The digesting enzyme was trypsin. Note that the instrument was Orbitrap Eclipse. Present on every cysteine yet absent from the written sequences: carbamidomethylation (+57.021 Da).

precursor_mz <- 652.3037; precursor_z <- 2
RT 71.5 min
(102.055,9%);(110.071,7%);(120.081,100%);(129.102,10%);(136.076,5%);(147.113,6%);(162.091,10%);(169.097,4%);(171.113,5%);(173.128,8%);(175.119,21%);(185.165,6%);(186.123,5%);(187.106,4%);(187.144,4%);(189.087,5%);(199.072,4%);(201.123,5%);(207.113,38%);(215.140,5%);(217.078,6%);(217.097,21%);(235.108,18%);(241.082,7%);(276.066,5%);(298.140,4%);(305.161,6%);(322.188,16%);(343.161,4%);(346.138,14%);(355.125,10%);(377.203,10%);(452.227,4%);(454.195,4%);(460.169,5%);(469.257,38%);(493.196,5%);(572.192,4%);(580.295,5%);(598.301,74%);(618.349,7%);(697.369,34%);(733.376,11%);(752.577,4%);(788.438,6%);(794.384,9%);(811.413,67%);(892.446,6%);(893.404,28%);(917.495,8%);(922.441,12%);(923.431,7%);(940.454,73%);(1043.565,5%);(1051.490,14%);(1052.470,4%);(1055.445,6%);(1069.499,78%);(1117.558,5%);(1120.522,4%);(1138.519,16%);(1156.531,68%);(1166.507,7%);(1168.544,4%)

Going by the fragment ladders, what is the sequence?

Precursor record: m/z 652.3037 | charge 2+ | neutral mass 1302.593 Da.

We read the y series from the C-terminus, starting from water plus a proton (19.018):
y1 175.119: +156.101 = R
y2 322.188: +147.069 = F
y3 469.257: +147.069 = F
y4 598.301: +129.044 = E
y5 697.369: +99.068 = V
y6 811.413: +114.044 = N
y7 940.454: +129.041 = E
y8 1069.499: +129.045 = E
y9 1156.531: +87.032 = S
Last y ion to whole peptide (MH+): 147.07 = F

Starting from a proton (1.007), the b series reads from the N-terminus:
b2 235.108: +234.101 = a gap that fits A + Y, or F + S, or H + P (order open)
b4 493.196: +258.088 = tentatively E + E

The matching peptide is FSEENVEFFR; 1302.588 Da is its calculated mass.

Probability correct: 99%
Peak identities:
102.055,immonium E
120.081,immonium F
175.119,y1+
207.113,a2+
217.097,b2-H2O+
235.108,b2+
305.161,y2-NH3+
322.188,y2+
343.161,int. ENV
346.138,b3-H2O+
452.227,y3-NH3+
460.169,int. SEEN
469.257,y3+
493.196,b4+
580.295,y4-H2O+
598.301,y4+
697.369,y5+
794.384,y6-NH3+
811.413,y6+
922.441,y7-H2O+
923.431,y7-NH3+
940.454,y7+
1051.490,y8-H2O+
1052.470,y8-NH3+
1069.499,y8+
1138.519,y9-H2O+
1156.531,y9+